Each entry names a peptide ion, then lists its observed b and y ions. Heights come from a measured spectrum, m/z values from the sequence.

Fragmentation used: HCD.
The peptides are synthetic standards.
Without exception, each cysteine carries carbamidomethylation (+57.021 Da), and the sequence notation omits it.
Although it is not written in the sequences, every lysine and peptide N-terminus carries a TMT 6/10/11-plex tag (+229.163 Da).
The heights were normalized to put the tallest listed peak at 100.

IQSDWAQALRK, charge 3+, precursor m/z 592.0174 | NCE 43
266.692 2 y2++
343.254 36 b1
358.753 4 y4++
376.276 49 y1
422.782 4 y5++
458.301 5 y6++
471.313 22 b2
532.377 3 y2
551.340 70 y7++
558.345 10 b3
608.854 3 y8++
645.461 3 y3
652.370 10 y9++
673.372 100 b4
699.888 3 b10++
716.399 23 y10++
844.557 5 y5
859.451 20 b5
915.594 6 y6
930.488 15 b6
1058.547 7 b7
1101.673 5 y7
1129.584 3 b8
1216.700 2 y8
1303.732 4 y9
1431.791 3 y10

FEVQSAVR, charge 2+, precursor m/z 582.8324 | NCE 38
175.119 100 y1
274.187 6 y2
345.224 6 y3
377.239 21 b1
432.257 9 y4
506.281 53 b2
560.315 11 y5
605.350 42 b3
659.383 30 y6
733.408 28 b4
788.426 22 y7
820.440 33 b5
891.477 28 b6
990.546 14 b7

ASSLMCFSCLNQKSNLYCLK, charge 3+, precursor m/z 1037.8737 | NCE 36
301.207 49 b1
376.276 100 y1
388.239 29 b2
475.271 56 b3
489.360 40 y2
588.355 82 b4
649.390 76 y3
719.396 78 b5
742.439 29 y8++
806.468 22 y9++
812.454 76 y4
863.490 29 y10++
879.427 71 b6
920.032 24 y11++
925.538 36 y5
993.504 42 b13++
1000.047 18 y12++
1026.495 47 b7
1037.020 27 b14++
1039.581 33 y6
1043.563 27 y13++
1094.042 56 b15++
1113.527 36 b8
1117.097 18 y14++
1126.613 78 y7
1150.584 33 b16++
1197.113 29 y15++
1232.115 20 b17++
1262.633 31 y16++
1273.558 27 b9
1312.131 20 b18++
1319.175 11 y17++
1362.691 11 y18++
1368.673 16 b19++
1386.642 20 b10
1406.207 20 y19++
1483.871 20 y8
1500.685 16 b11
1611.929 4 y9
1628.743 9 b12
1725.972 7 y10

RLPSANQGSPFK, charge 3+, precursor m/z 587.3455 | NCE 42
193.639 11 b1++
250.181 2 b2++
298.708 2 b3++
310.702 32 y3++
342.224 12 b4++
354.218 1 y4++
376.276 92 y1
377.742 8 b5++
386.271 28 b1
434.764 34 b6++
498.793 37 b7++
499.355 4 b2
523.344 80 y2
527.304 38 b8++
570.820 16 b9++
620.397 100 y3
683.440 5 b4
692.880 2 b11++
707.429 17 y4
754.477 9 b5
764.450 22 y5
868.520 18 b6
892.509 3 y6
996.579 3 b7
1006.552 1 y7
1053.600 4 b8
1140.632 4 b9
1384.753 1 b11

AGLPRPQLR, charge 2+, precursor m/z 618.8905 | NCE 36
175.119 100 y1
288.203 10 y2
301.207 19 b1
358.229 19 b2
362.737 12 b5++
383.738 6 y6++
411.263 5 b6++
468.791 5 y8++
471.313 48 b3
513.314 35 y4
531.835 12 b8++
724.467 20 b5
766.468 22 y6
936.574 13 y8
949.578 8 b7
1062.662 52 b8

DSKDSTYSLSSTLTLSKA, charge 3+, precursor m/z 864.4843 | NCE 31
345.197 15 b1
447.313 25 y2
452.761 75 b4++
496.277 8 b5++
534.345 69 y3
546.800 17 b6++
628.332 29 b7++
647.429 59 y4
671.848 79 b8++
728.390 76 b9++
748.477 100 y5
750.430 4 y12++
771.906 80 b10++
815.422 40 b11++
861.561 51 y6
865.946 62 b12++
904.514 12 b4
922.488 50 b13++
962.608 26 y7
973.012 51 b14++
1029.554 18 b15++
1049.640 29 y8
1073.070 11 b16++
1124.128 13 y17++
1136.672 34 y9
1249.756 7 y10
1336.788 10 y11
1687.932 5 y14

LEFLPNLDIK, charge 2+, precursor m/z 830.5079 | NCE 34
343.254 21 b1
376.276 28 y1
464.787 2 y6++
472.297 33 b2
489.360 61 y2
604.387 7 y3
619.365 32 b3
717.471 3 y4
732.449 37 b4
831.514 100 y5
928.567 27 y6
943.545 1 b6
1041.651 3 y7
1171.656 6 b8
1188.719 2 y8

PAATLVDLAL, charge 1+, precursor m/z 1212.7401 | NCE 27
398.260 14 b2
469.297 22 b3
570.345 27 b4
683.429 54 b5
782.497 70 b6
897.524 100 b7
1010.608 84 b8
1081.646 87 b9

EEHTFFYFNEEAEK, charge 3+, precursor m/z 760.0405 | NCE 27
313.161 4 b3++
359.213 2 b1
363.685 24 b4++
376.276 33 y1
437.219 46 b5++
474.745 3 y6++
488.255 4 b2
505.318 41 y2
510.753 100 b6++
548.280 3 y7++
576.355 63 y3
592.285 76 b7++
625.314 10 b3
629.811 2 y8++
665.819 24 b8++
703.346 1 y9++
705.398 46 y4
722.840 30 b9++
726.362 9 b4
787.362 38 b10++
834.441 24 y5
851.883 23 b11++
873.430 11 b5
887.402 10 b12++
948.484 28 y6
951.923 4 b13++
1020.499 11 b6
1095.552 15 y7
1183.562 7 b7
1258.615 6 y8
1330.631 3 b8
1405.684 2 y9

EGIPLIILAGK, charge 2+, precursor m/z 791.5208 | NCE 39
359.213 21 b1
376.276 32 y1
416.234 70 b2
433.297 49 y2
504.334 42 y3
529.318 100 b3
617.418 42 y4
730.502 38 y5
739.455 31 b5
843.586 25 y6
852.539 28 b6
965.623 23 b7
1053.723 67 y8
1078.707 22 b8
1149.745 11 b9

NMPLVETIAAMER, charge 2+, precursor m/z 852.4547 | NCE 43
175.119 41 y1
304.162 3 y2
344.213 100 b1
435.202 5 y3
475.254 42 b2
506.239 4 y4
572.306 5 b3
577.276 5 y5
685.390 31 b4
690.360 5 y6
784.459 20 b5
791.408 16 y7
913.501 14 b6
920.451 9 y8
1014.549 10 b7
1132.603 8 y10
1229.656 31 y11
1360.696 6 y12

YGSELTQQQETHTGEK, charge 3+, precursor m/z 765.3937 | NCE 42
376.276 62 y1
393.234 27 b1
400.727 10 y5++
450.255 17 b2
451.251 5 y6++
505.318 14 y2
537.287 24 b3
562.340 79 y3
663.387 75 y4
666.330 100 b4
779.414 53 b5
800.446 18 y5
880.461 27 b6
901.494 10 y6
1008.520 16 b7
1030.537 4 y7
1136.578 7 b8
1158.595 1 y8
1264.637 2 b9
1393.680 2 b10